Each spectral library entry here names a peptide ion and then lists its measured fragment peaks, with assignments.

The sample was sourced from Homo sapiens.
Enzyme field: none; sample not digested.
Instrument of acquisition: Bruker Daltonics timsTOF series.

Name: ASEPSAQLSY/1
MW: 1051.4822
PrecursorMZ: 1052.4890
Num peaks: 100
331.16 5
356.18 6
363.19 3
364.14 3
367.16 4
370.17 3
384.18 6 int PSAQ
385.18 12 b4+
386.23 3
422.19 2
424.99 4
426.18 4
428.20 3
438.22 7
454.21 6
467.14 4
471.22 4
474.20 4
483.16 4
491.17 3
492.24 10 y4-H2O+
497.27 4 int PSAQL
505.22 3
507.21 14
510.25 20 y4+
513.23 7
515.28 2
522.14 3
525.22 5 b6-H2O+
528.23 3
541.25 5
543.23 14 b6+
550.22 3
554.17 3
559.23 5
560.27 15
561.01 3
568.30 7
569.22 3
582.25 4
584.30 4 int PSAQLS
591.24 4
592.19 3
608.28 11
615.30 2
634.21 4
635.27 10
636.26 5
643.28 7
650.32 4 y6-H2O+
653.28 23 b7-H2O+
655.32 21
669.25 2
671.29 44 b7+
680.35 3
682.27 4
693.23 3
695.35 10
705.35 3
706.25 4
710.39 4
713.33 5
721.32 6
724.31 3
725.22 3
737.17 4
737.34 3
739.35 3
740.35 6
743.17 3
747.36 5 y7-H2O+
748.35 22 y7-NH3+
756.37 19 a8+
765.37 100 y7+
769.37 3
782.36 3
784.38 78 b8+
793.34 3
798.36 3
815.35 2
819.30 3
823.20 2
825.40 7
834.46 3
835.40 3
839.25 3
843.41 3 a9+
853.39 11 b9-H2O+
871.41 44 b9+
876.41 2 y8-H2O+
891.50 3
894.40 12 y8+
898.25 3
921.42 7
954.44 9
981.45 9 y9+
992.44 3
1017.49 7
1035.47 13 precursor-NH3+
1036.41 8
Confidence in the match: firm, 99%